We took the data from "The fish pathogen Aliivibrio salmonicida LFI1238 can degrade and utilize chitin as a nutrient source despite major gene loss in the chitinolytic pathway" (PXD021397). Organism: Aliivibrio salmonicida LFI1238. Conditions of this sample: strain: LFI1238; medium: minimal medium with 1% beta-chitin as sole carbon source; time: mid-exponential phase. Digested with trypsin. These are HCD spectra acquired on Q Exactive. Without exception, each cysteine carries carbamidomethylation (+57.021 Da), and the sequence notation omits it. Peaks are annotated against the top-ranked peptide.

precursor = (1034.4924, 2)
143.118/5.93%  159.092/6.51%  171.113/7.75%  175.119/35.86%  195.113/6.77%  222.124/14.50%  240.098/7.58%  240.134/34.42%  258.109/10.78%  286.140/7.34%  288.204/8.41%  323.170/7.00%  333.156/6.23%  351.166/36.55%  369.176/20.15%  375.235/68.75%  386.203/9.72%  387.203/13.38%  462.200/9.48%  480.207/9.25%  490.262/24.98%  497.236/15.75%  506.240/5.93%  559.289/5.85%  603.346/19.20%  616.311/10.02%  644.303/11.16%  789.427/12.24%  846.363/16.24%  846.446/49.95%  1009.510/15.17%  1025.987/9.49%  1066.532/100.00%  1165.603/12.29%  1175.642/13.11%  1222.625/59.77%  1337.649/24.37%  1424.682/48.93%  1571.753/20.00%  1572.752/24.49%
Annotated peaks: 159.09 = imm. W | 175.12 = y_1 | 222.12 = b_2-18 | 240.10 = internal EQ-18 | 240.13 = b_2 | 258.11 = internal EQ | 288.20 = y_2 | 351.17 = b_3-18 | 369.18 = b_3 | 375.24 = y_3 | 386.20 = internal KEQ | 480.21 = b_4-17 | 490.26 = y_4 | 497.24 = b_4 | 603.35 = y_5 | 616.31 = a_5 | 644.30 = b_5 | 789.43 = y_6 | 846.36 = b_7 | 846.45 = y_7 | 1009.51 = y_8 | 1025.99 = precursor-17^2 | 1066.53 = y_9 | 1165.60 = y_10 | 1222.63 = y_11 | 1337.65 = y_12 | 1424.68 = y_13 | 1571.75 = y_14 | 1572.75 = y_14+i
ID: (-17.03)-QKEQFSDGVGYGWIDSLR (0.99)
Modifications: cyclisation to pyroglutamate on the N-terminus; Molecular formula: C93H134N24O30; Calculated mass: 2066.9698 Da; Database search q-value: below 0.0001; From protein: asparagine synthase (glutamine-hydrolyzing) (asnB, B6EHL2); Protein positions: 449-466; Organism: Aliivibrio salmonicida; Stretches of unproven order: Q1-K2